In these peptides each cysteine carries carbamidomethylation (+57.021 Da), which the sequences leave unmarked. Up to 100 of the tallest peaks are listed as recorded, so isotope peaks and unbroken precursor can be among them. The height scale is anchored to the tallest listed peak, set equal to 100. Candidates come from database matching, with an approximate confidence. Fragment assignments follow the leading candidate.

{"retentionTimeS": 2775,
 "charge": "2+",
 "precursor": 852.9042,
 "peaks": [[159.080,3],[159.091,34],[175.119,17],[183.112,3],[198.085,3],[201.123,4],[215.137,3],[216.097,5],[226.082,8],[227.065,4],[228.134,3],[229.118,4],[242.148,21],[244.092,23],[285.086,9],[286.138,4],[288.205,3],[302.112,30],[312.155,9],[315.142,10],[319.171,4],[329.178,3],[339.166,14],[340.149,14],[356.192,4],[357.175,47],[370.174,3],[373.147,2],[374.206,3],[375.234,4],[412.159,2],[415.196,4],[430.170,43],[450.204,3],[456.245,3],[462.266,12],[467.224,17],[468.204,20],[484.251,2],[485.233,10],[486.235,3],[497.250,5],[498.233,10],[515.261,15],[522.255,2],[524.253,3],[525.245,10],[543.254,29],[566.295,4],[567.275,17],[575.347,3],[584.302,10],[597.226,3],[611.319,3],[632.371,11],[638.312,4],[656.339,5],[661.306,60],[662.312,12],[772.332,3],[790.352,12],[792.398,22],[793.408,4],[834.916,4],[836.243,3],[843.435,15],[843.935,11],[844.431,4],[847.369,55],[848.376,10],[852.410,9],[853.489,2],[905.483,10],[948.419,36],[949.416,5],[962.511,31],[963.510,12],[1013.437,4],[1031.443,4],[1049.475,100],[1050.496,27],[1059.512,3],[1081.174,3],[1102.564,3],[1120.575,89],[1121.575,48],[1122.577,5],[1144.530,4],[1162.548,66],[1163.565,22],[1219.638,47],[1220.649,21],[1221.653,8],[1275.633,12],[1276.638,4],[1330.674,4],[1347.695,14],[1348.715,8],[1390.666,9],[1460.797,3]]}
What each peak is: 159.091 is imm(W); 175.119 is y1+; 201.123 is DI-CO internal; 215.137 is IT internal; 229.118 is DI internal; 302.112 is WD internal; 315.142 is b3+; 319.171 is y3+; 373.147 is AWD internal; 412.159 is b4-H2O+; 415.196 is WDI internal; 430.170 is b4+; 486.235 is AWDI internal; 515.261 is a5+; 543.254 is b5+; 638.312 is y12++; 656.339 is b6+; 661.306 is y6+; 662.312 is y6+ isotope; 772.332 is y7-H2O+; 790.352 is y7+; 847.369 is y8+; 848.376 is y8+ isotope; 948.419 is y9+; 949.416 is y9+ isotope; 1031.443 is y10-H2O+; 1049.475 is y10+; 1144.530 is y11-H2O+; 1162.548 is y11+; 1275.633 is y12+; 1276.638 is y12+ isotope; 1390.666 is y13+
Candidate sequences:
  GAWDIITTGEPNMGSR [0.99]
Mods: none
Chemical formula: C72H113N21O25S
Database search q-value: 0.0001
Species: Toxoplasma gondii
Precursor neutral mass: 1703.794 Da
Likely also present: QDLQVASGLCGLSSLR [z=2] - 244.092 is b2+; 288.205 is y2+; 357.175 is b3+; 375.234 is y3+; 462.266 is y4+; 485.233 is b4+; 575.347 is y5+; 584.302 is b5+; 632.371 is y6+; 792.398 is y7+; 905.483 is y8+; 962.511 is y9+; 1120.575 is y11+; 1219.638 is y12+; 1347.695 is y13+

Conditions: The sample is from Toxoplasma gondii GT1. The proteins were cleaved with trypsin. Spectra from Q Exactive Plus.